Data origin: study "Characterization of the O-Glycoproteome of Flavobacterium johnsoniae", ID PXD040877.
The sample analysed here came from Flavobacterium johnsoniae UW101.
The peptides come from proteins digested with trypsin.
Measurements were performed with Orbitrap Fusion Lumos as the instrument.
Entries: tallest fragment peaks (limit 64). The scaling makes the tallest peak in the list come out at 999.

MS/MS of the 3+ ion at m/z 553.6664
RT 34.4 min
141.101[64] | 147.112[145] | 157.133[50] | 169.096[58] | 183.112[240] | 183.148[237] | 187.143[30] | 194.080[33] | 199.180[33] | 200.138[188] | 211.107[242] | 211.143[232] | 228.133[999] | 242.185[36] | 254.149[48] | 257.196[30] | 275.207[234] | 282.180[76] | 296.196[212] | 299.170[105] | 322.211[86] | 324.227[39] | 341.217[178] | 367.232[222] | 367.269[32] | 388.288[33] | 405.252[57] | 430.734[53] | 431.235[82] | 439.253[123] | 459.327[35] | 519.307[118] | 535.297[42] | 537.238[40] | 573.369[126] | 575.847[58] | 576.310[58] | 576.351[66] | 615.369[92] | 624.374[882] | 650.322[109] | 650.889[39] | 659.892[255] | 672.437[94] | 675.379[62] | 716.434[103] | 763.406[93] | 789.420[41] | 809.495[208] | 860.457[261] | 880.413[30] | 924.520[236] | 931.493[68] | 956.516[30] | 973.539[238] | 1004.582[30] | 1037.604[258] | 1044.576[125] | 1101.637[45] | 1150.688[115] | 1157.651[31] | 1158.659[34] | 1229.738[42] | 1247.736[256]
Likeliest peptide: LNLAPLLDHVNAIKK
Estimated confidence: 99%
Mods: none; Chemical formula: C76H131N21O20; Theoretical neutral mass: 1657.9879 Da; Share of listed intensity explained: 73%; Cleavages seen: 13 of 14; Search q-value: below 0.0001; Taxon: Flavobacterium johnsoniae; Stretches of unproven order: L1-N2
What each peak is:
228.133: b2+
624.374: y11++
1037.604: y9+
1247.736: y11+
659.892: y12++
211.107: b2-NH3+
183.148: PL-CO internal
924.520: y8+
275.207: y2+
211.143: PL internal
809.495: y7+
200.138: a2+
341.217: b3+
147.112: y1+
573.369: y5+
439.253: PLLD internal
519.307: y9++
1150.688: y10+
299.170: NLA internal
716.434: y13++
672.437: y6+
615.369: y11-H2O++
282.180: LAP internal
576.351: y10++ 13C
141.101: AP-CO internal
675.379: PLLDHV internal
575.847: y10++
169.096: AP internal
576.310: PLLDH internal
405.252: y7++
1229.738: y11-H2O+
324.227: PLL internal
650.889: y12-H2O++
242.185: IK internal
459.327: y4+
388.288: y3+
257.196: y2-H2O+